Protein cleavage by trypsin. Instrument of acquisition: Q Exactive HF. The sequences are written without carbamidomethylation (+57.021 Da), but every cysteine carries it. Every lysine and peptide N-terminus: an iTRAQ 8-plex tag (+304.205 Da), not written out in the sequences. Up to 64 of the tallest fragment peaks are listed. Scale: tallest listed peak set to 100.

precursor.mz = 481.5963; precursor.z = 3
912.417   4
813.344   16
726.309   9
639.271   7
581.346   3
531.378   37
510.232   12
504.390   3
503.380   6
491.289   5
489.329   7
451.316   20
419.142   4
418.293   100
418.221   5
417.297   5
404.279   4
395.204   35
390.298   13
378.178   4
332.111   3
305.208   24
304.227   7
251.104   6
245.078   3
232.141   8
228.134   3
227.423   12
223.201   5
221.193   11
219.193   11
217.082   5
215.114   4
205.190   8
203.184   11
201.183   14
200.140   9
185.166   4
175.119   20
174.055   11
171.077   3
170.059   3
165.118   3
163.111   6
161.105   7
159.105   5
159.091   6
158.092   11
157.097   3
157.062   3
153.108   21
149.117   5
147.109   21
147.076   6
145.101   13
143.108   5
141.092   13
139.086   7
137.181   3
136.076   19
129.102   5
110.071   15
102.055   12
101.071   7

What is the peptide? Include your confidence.
LLVSSEDYGR [very high, 99%]

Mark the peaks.
y1	175.119
y2	232.141
y3	395.204
y4	510.232
y5	639.271
y6	726.309
y7	813.344
y8	912.417
b1	418.293
b2	531.378
y1-NH3	158.092
y2-NH3	215.114
y3-NH3	378.178
a1	390.298
a2	503.380
internal SE	217.082
internal ED	245.078
internal SED	332.111
internal SSED	419.142
imm. E	102.055
imm. Y	136.076

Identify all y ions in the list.
y1, y2, y3, y4, y5, y6, y7 and y8.

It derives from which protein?
Spectrin alpha chain, non-erythrocytic 1 (A0A8C2SGB4), residues 1790 to 1799; number of other genes with the same peptide: 4.

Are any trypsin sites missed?
No, none.

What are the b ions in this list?
b1 and b2.